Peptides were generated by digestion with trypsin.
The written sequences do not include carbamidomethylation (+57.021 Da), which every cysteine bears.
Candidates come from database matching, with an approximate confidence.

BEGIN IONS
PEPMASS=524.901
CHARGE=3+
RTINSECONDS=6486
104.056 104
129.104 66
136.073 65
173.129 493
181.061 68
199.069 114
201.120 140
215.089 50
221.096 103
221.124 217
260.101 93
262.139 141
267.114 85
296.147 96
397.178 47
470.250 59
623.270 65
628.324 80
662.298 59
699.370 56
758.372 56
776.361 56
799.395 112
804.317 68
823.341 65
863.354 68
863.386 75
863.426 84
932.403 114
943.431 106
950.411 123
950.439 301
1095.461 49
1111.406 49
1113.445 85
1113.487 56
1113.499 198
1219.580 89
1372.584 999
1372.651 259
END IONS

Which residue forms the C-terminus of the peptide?
It is lysine (K).

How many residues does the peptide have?
Peptide length = 14 residues.

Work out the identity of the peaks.
262.139 y2 | 662.298 y5 | 776.361 y6 | 863.386 y7 | 950.411 y8 | 1113.487 y9 | 1372.584 y12 | 201.120 b2 | 623.270 b6 | 129.104 y1-H2O | 758.372 y6-H2O | 932.403 y8-H2O | 1095.461 y9-H2O | 173.129 a2 | 260.101 internal GAM | 136.073 immonium Y

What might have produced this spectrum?
TVGAMYSSNERDDK
Conf.: confident, 99%
Close rivals: none close